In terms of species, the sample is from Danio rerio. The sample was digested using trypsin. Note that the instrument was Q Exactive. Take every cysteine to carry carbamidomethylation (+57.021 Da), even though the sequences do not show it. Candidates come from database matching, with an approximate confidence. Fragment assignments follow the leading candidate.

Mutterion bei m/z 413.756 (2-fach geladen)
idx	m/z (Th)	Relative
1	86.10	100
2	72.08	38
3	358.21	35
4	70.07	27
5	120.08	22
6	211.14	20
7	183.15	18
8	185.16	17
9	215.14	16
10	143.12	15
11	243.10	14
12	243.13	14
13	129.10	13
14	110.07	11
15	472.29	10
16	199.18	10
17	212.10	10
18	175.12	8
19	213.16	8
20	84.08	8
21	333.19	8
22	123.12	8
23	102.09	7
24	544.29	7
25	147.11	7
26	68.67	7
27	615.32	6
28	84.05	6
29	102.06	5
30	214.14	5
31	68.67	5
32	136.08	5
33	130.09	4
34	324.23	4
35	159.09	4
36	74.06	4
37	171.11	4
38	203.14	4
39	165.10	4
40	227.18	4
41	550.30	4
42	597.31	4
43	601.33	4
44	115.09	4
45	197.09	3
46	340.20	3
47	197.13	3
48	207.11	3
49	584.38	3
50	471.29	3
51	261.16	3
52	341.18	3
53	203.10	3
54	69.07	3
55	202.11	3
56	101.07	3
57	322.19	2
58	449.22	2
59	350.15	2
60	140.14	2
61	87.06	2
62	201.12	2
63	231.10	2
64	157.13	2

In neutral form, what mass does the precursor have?
Applying (m/z − 1.00728) × 2 yields 825.497 Da.

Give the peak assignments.
y1 +K (147.11) | y2 +N (261.16) | y3 +P (358.21) | y4 +I (471.29) | y5 +I (584.38) | b2 +IE (243.13) | y1-H2O (129.10) | y1-NH3 (130.09) | y3-H2O (340.20) | y3-NH3 (341.18) | a2 (215.14) | internal IIP (324.23) | immonium P (70.07) | immonium E-H2O (84.05) | immonium K-NH3 (84.08) | immonium L/I (86.10) | immonium N (87.06) | immonium E (102.06)

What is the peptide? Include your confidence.
IEIIPNK
How sure: very strong

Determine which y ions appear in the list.
y1, y2, y3, y4 and y5.

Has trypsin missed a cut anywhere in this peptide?
None.

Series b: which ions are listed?
b2.

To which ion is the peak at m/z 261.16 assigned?
That peak, m/z 261.16, is y2: the last 2 residues (NK), charge 1+.